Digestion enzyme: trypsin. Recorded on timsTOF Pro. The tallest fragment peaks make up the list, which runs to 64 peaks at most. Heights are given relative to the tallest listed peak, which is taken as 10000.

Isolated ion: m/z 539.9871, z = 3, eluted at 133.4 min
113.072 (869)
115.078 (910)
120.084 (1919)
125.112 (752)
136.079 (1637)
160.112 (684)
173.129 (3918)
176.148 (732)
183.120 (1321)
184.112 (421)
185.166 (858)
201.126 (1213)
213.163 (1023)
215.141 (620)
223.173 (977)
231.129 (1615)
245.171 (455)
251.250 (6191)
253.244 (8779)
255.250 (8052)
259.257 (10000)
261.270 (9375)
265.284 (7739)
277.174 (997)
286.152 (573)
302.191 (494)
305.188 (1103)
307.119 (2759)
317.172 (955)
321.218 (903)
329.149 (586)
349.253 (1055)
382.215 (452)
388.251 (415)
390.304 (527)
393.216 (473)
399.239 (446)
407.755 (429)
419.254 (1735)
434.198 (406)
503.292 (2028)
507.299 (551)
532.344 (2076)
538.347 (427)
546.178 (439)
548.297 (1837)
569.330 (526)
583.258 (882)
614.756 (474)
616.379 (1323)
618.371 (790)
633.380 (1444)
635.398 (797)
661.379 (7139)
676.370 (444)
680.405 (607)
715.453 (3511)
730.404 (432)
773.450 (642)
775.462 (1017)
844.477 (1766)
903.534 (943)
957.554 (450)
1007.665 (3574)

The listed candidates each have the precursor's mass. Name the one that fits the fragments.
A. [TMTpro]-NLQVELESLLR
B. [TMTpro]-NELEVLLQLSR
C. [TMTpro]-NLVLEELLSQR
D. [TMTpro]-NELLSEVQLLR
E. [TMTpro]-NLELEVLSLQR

[TMTpro]-NLELEVLSLQR, option E.

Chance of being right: 0.99
Assigned peaks:
| m/z | ion |
|---|---|
| 503.292 | y4 |
| 616.379 | y5 |
| 715.453 | y6 |
| 844.477 | y7 |
| 957.554 | y8 |
| 419.254 | b1 |
| 532.344 | b2 |
| 661.379 | b3 |
| 286.152 | y2-NH3 |
| 399.239 | y3-NH3 |
| 633.380 | a3 |